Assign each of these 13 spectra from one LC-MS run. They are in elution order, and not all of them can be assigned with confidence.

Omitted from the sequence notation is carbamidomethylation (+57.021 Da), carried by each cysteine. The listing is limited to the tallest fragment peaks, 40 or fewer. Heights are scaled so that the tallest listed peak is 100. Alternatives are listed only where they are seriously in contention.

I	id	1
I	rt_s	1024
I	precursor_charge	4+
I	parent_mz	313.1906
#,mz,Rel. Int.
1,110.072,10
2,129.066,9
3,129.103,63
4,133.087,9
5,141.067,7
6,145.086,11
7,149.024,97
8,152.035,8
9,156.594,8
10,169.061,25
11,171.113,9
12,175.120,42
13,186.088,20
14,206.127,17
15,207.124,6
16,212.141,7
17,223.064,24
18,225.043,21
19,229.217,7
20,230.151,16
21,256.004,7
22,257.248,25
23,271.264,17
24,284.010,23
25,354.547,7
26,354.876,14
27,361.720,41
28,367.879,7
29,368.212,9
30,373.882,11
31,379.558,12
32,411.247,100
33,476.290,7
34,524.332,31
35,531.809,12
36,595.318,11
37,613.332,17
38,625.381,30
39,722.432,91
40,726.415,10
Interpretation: IGQTKPTIVHR
How sure: 99%
Mass error: +2.4 ppm
Matched intensity: 52%
Measured neutral mass: 1248.733 Da
Identified fragments: 110.072 is Imm-H, 156.594 is y2 2+, 171.113 is b2, 175.120 is y1, 186.088 is internal GQ, 206.127 is y3 2+, 212.141 is internal TK-H2O, 230.151 is internal TK, 361.720 is y6 2+, 379.558 is y10 3+, 411.247 is y3, 476.290 is y8 2+, 524.332 is y4, 531.809 is y9-NH3 2+, 625.381 is y5, 722.432 is y6, 726.415 is b7

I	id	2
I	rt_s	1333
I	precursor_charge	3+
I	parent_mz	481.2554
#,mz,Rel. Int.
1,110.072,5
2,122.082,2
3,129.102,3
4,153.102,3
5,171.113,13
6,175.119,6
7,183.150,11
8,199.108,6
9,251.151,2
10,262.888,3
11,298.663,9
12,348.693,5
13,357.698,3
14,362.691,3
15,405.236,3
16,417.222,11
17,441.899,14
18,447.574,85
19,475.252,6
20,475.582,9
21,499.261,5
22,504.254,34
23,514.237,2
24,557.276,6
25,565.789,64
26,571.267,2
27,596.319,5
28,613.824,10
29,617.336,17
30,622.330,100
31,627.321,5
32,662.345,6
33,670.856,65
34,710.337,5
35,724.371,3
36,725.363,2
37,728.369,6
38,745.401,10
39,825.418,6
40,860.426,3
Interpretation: TPINRN(+0.98)QLSQNR
How sure: 70%
Competing matches: TPINRNQ(+0.98)LSQNR (25%)
Measured neutral mass: 1440.744 Da
Identified fragments for the leading candidate: 171.113 is a2, 175.119 is y1, 199.108 is b2, 417.222 is y3, 447.574 is y11 3+, 475.252 is precursor-H2O 3+, 475.582 is precursor-NH3 3+, 499.261 is internal INRN(+0.98), 504.254 is y4, 514.237 is internal NRN(+0.98)Q, 557.276 is y9-NH3 2+, 565.789 is y9 2+, 596.319 is internal PINRN(+0.98), 613.824 is y10-NH3 2+, 617.336 is y5, 622.330 is y10 2+, 662.345 is y11-NH3 2+, 670.856 is y11 2+, 724.371 is internal PINRN(+0.98)Q, 728.369 is y6-NH3, 745.401 is y6, 825.418 is b7, 860.426 is y7

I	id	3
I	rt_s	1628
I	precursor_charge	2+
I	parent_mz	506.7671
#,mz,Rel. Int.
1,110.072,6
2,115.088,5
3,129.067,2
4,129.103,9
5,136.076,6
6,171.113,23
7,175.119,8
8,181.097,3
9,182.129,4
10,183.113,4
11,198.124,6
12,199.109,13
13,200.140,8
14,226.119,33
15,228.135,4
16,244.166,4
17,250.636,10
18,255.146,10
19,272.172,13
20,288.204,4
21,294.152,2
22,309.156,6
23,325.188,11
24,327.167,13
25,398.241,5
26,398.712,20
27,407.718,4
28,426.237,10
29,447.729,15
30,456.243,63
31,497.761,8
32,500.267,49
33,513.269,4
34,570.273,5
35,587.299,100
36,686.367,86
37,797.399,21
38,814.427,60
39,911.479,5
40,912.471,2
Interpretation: TPQVSPMPR
How sure: 99%
Mass error: +2.5 ppm
Matched intensity: 93%
Measured neutral mass: 1011.520 Da
Identified fragments: 171.113 is a2, 175.119 is y1, 181.097 is b2-H2O, 198.124 is internal PQ-CO, 199.109 is b2, 200.140 is internal QV-CO, 226.119 is internal PQ, 228.135 is internal QV, 250.636 is y4 2+, 255.146 is y2-NH3, 272.172 is y2, 294.152 is y5 2+, 309.156 is b3-H2O, 325.188 is internal PQV, 327.167 is b3, 398.241 is a4, 398.712 is y7-H2O 2+, 407.718 is y7 2+, 426.237 is b4, 447.729 is y8-NH3 2+, 456.243 is y8 2+, 497.761 is precursor-H2O 2+, 500.267 is y4, 513.269 is b5, 570.273 is y5-NH3, 587.299 is y5, 686.367 is y6, 797.399 is y7-NH3, 814.427 is y7, 911.479 is y8

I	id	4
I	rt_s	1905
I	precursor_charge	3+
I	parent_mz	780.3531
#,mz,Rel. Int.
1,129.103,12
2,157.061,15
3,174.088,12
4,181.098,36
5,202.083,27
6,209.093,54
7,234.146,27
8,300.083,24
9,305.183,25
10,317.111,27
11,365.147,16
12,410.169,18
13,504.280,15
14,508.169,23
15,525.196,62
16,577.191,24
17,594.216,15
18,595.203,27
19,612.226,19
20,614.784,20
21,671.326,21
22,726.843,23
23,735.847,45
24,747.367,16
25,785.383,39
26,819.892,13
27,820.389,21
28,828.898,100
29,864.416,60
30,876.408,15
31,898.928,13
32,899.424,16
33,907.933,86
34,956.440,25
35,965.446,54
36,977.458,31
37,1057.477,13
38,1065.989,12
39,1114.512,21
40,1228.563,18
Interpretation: (-17.03)-QPSNDSASVELNHTENEAQASK
How sure: 99%
Mass error: +2.8 ppm
Matched intensity: 93%
Measured neutral mass: 2338.037 Da
Identified fragments: 129.103 is y1-H2O, 174.088 is internal SN-CO, 181.098 is a2, 202.083 is internal SN, 209.093 is b2, 234.146 is y2, 305.183 is y3, 317.111 is internal SND, 410.169 is b4, 504.280 is y5, 508.169 is b5-NH3, 525.196 is b5, 594.216 is b6-H2O, 595.203 is b6-NH3, 612.226 is b6, 614.784 is y11 2+, 671.326 is y12 2+, 726.843 is y13-H2O 2+, 735.847 is y13 2+, 747.367 is y7, 785.383 is y14 2+, 819.892 is y15-H2O 2+, 820.389 is y15-NH3 2+, 828.898 is y15 2+, 864.416 is y16 2+, 876.408 is y8, 898.928 is y17-H2O 2+, 899.424 is y17-NH3 2+, 907.933 is y17 2+, 956.440 is y18-H2O 2+, 965.446 is y18 2+, 977.458 is y9, 1057.477 is y20-NH3 2+, 1065.989 is y20 2+, 1114.512 is y10, 1228.563 is y11

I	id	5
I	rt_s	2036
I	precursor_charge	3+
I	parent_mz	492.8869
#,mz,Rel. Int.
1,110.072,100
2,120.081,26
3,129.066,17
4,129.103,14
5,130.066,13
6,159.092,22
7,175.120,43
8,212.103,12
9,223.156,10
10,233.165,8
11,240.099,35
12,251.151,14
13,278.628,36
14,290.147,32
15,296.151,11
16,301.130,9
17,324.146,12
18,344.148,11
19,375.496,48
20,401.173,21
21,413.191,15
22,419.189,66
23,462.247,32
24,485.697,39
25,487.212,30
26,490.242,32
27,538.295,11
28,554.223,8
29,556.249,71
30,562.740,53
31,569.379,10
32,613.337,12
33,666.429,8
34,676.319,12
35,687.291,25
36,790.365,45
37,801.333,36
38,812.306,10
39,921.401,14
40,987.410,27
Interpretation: (-17.03)-QQLHWNMHEDR
How sure: 99%
Mass error: +1.6 ppm
Matched intensity: 88%
Measured neutral mass: 1475.639 Da
Identified fragments: 110.072 is Imm-H, 159.092 is Imm-W, 175.120 is y1, 212.103 is a2, 223.156 is internal LH-CO, 240.099 is b2, 251.151 is internal LH, 278.628 is y4 2+, 290.147 is y2, 296.151 is internal HW-CO, 301.130 is internal WN, 324.146 is internal HW, 344.148 is y5 2+, 375.496 is y8 3+, 401.173 is y6 2+, 413.191 is y9 3+, 419.189 is y3, 462.247 is a4, 485.697 is y7-NH3 2+, 487.212 is precursor-NH3 3+, 490.242 is b4, 554.223 is y8-NH3 2+, 556.249 is y4, 562.740 is y8 2+, 676.319 is b5, 687.291 is y5, 790.365 is b6, 801.333 is y6, 921.401 is b7, 987.410 is y7

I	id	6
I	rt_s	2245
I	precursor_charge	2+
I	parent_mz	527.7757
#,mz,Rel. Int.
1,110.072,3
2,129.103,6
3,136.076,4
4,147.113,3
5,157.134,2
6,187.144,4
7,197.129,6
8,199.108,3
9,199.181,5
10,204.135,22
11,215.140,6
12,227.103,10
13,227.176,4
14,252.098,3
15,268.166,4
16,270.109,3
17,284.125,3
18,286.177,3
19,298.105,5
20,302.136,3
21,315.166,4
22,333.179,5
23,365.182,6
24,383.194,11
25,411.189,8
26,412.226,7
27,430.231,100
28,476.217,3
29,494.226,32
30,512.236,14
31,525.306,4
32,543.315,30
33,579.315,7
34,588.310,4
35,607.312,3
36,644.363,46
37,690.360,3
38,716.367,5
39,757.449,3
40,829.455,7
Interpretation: (-17.03)-QDALTLPEGK
How sure: 99%
Mass error: +2.5 ppm
Matched intensity: 84%
Measured neutral mass: 1053.537 Da
Identified fragments: 129.103 is y1-H2O, 147.113 is y1, 187.144 is internal LT-CO, 197.129 is internal LT-H2O, 199.108 is internal PE-CO, 204.135 is y2, 215.140 is internal LT, 227.103 is internal PE, 268.166 is internal ALT-H2O, 270.109 is a3, 284.125 is internal PEG, 286.177 is internal ALT, 298.105 is b3, 315.166 is y3-H2O, 333.179 is y3, 383.194 is a4, 411.189 is b4, 430.231 is y4, 494.226 is b5-H2O, 512.236 is b5, 525.306 is y5-H2O, 543.315 is y5, 607.312 is b6-H2O, 644.363 is y6, 757.449 is y7

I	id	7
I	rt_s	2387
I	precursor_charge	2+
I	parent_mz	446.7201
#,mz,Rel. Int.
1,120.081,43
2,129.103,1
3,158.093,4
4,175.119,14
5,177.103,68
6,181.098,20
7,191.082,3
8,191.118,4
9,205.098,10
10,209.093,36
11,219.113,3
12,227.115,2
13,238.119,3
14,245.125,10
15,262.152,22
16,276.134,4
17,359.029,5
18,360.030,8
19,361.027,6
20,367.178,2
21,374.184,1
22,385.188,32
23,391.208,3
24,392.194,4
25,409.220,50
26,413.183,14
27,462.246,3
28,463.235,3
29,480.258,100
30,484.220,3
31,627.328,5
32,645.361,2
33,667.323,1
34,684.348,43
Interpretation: (-17.03)-QPGFAFSR
How sure: 99%
Mass error: +2.0 ppm
Matched intensity: 95%
Measured neutral mass: 891.426 Da
Identified fragments: 120.081 is Imm-F, 158.093 is y1-NH3, 175.119 is y1, 177.103 is internal GF-CO, 181.098 is a2, 191.082 is b2-H2O, 191.118 is internal FA-CO, 205.098 is internal GF, 209.093 is b2, 219.113 is internal FA, 238.119 is a3, 245.125 is y2-NH3, 262.152 is y2, 276.134 is internal GFA, 385.188 is a4, 391.208 is y7 2+, 392.194 is y3-NH3, 409.220 is y3, 413.183 is b4, 462.246 is y4-H2O, 463.235 is y4-NH3, 480.258 is y4, 484.220 is b5, 627.328 is y5, 667.323 is y6-NH3, 684.348 is y6

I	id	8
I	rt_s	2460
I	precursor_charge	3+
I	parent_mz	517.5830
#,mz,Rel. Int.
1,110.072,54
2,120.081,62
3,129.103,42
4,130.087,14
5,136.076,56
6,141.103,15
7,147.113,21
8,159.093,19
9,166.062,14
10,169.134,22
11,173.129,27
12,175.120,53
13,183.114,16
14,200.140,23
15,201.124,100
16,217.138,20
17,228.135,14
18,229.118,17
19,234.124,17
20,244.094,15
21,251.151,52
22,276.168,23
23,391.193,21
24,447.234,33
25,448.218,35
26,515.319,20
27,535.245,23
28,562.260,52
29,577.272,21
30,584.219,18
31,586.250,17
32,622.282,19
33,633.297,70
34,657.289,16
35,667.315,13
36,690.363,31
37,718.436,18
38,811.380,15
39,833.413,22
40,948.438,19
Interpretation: DISSSLN(+0.98)SLADSNAR
How sure: 99%
Mass error: +3.3 ppm
Matched intensity: 32%
Measured neutral mass: 1549.727 Da
Identified fragments: 175.120 is y1, 201.124 is a2, 229.118 is b2, 447.234 is y4, 562.260 is y5, 633.297 is y6, 833.413 is y8, 948.438 is y9

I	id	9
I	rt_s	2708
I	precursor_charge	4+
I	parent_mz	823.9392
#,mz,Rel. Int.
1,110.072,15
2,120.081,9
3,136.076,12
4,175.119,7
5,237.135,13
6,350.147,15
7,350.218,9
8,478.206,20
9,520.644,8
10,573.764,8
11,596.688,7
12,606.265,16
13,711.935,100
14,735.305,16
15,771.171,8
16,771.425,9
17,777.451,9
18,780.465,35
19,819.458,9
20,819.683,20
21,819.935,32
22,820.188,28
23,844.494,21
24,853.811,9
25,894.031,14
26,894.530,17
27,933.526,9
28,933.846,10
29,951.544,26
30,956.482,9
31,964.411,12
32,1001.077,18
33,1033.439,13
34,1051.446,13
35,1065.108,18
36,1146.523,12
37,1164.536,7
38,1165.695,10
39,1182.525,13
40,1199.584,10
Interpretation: (-17.03)-QTHQQETQSIQVDVQHPALIPVLRPYQR
How sure: 99%
Mass error: +5.0 ppm
Matched intensity: 78%
Measured neutral mass: 3291.728 Da
Identified fragments: 110.072 is Imm-H, 136.076 is Imm-Y, 175.119 is y1, 350.147 is b3, 478.206 is b4, 520.644 is y13 3+, 573.764 is b10-H2O 2+, 606.265 is b5, 711.935 is y12 2+, 735.305 is b6, 780.465 is y13 2+, 819.683 is precursor-NH3 4+, 819.935 is precursor-NH3 4+ iso1, 820.188 is precursor-NH3 4+ iso2, 844.494 is y14 2+, 894.031 is y15 2+, 894.530 is y15 2+ iso1, 951.544 is y16 2+, 964.411 is b8, 1001.077 is y17 2+, 1033.439 is b9-H2O, 1051.446 is b9, 1065.108 is y18 2+, 1146.523 is b10-H2O, 1164.536 is b10

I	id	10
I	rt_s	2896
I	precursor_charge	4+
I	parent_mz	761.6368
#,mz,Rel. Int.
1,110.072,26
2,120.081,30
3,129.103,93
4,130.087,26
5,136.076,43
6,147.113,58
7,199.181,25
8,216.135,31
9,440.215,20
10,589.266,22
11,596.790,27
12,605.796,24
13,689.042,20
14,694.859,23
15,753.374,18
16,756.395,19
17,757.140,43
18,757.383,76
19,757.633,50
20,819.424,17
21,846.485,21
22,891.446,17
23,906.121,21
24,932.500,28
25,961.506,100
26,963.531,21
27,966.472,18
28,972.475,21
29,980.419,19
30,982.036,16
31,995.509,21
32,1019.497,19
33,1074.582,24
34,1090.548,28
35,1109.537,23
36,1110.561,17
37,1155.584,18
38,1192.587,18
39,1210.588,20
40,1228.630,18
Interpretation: (+42.01)-ASKEMFEDTVEERVINEEYKIWKK
How sure: 60%
Measured neutral mass: 3042.518 Da
Identified fragments: 120.081 is Imm-F, 129.103 is y1-H2O, 130.087 is y1-NH3, 136.076 is Imm-Y, 147.113 is y1, 440.215 is b4-H2O, 589.266 is b5, 757.140 is precursor-H2O 4+, 757.383 is precursor-NH3 4+, 757.633 is precursor-NH3 4+ iso1, 932.500 is y14 2+, 966.472 is b23 3+, 980.419 is b8, 982.036 is y15 2+

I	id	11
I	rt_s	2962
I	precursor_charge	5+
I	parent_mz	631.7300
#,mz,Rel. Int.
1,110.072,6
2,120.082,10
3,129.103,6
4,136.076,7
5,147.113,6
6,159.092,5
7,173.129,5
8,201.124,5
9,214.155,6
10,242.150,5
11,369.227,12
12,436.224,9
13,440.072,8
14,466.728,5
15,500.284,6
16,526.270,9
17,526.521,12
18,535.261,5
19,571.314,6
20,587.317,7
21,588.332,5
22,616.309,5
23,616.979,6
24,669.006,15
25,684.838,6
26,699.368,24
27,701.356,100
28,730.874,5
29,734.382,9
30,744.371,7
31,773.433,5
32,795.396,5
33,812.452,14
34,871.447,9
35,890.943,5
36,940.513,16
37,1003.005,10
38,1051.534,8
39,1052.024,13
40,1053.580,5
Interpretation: KDVIDQIQIPPQTEEIHWLHFSPVER
How sure: 90%
Mass error: -3.5 ppm
Matched intensity: 65%
Measured neutral mass: 3153.614 Da
Identified fragments: 110.072 is Imm-H, 120.082 is Imm-F, 159.092 is Imm-W, 214.155 is internal QI-CO, 242.150 is internal QI, 436.224 is y7 2+, 500.284 is y4, 571.314 is b5, 587.317 is y5, 669.006 is y16 3+, 699.368 is b6, 701.356 is y17 3+, 734.382 is y6, 812.452 is b7, 871.447 is y7, 940.513 is b8, 1003.005 is y16 2+, 1051.534 is y17 2+

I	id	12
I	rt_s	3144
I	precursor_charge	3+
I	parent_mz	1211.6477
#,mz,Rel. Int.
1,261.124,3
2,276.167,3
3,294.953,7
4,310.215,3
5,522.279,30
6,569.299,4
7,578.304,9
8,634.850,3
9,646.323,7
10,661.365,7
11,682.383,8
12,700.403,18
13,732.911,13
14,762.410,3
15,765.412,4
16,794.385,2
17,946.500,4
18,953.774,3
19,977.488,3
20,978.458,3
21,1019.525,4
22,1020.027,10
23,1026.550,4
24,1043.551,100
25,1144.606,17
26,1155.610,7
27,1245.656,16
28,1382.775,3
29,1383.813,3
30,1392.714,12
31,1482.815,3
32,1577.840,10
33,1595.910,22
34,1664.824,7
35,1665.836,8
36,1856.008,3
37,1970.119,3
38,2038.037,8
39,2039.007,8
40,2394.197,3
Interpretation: KLASQTAPASAELLTLPYLSGQFTTPPSTGTQVTR
How sure: 90%
Mass error: +3.2 ppm
Matched intensity: 86%
Measured neutral mass: 3631.921 Da
Identified fragments: 261.124 is internal PY, 276.167 is y2, 522.279 is y10 2+, 569.299 is b12-H2O 2+, 578.304 is b12 2+, 634.850 is b13 2+, 646.323 is internal PYLSGQ, 661.365 is y6, 682.383 is b7-H2O, 700.403 is b7, 732.911 is b15-H2O 2+, 762.410 is y7, 946.500 is y9, 1019.525 is y19 2+, 1020.027 is y19 2+ iso1, 1026.550 is b11, 1043.551 is y10, 1144.606 is y11, 1155.610 is b12, 1245.656 is y12, 1392.714 is y13, 1482.815 is b15, 1595.910 is b16, 1664.824 is y16, 1665.836 is y16 iso1, 1856.008 is b18, 2038.037 is y19

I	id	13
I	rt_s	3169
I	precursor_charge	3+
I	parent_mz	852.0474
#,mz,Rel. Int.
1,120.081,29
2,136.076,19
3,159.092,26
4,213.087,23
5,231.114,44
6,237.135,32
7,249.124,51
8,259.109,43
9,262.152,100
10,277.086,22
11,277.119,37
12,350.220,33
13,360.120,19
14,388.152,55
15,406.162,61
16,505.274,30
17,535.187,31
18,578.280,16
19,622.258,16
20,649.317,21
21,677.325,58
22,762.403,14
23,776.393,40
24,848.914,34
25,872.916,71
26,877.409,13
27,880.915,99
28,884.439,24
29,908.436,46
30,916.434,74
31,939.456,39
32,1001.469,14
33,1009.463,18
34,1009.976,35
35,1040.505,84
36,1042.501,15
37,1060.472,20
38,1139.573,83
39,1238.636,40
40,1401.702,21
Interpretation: EFEM(+15.99)WAPDMYVVTYVGDKDSR
How sure: 90%
Competing matches: EFEMWAPDM(+15.99)YVVTYVGDKDSR (10%)
Mass error: +0.5 ppm
Matched intensity: 66%
Measured neutral mass: 2553.120 Da
Identified fragments for the leading candidate: 120.081 is Imm-F, 136.076 is Imm-Y, 159.092 is Imm-W, 213.087 is internal PD, 249.124 is a2, 259.109 is b2-H2O, 262.152 is y2, 277.086 is internal EM(+15.99), 277.119 is b2, 388.152 is b3-H2O, 406.162 is b3, 505.274 is y4, 535.187 is b4-H2O, 677.325 is y6, 776.393 is y7, 872.916 is y15 2+, 908.436 is y16 2+, 939.456 is y8, 1001.469 is y17 2+, 1040.505 is y9, 1139.573 is y10, 1238.636 is y11, 1401.702 is y12

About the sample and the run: Taxon: Homo sapiens. The digesting enzyme was trypsin. Fragmentation used: HCD.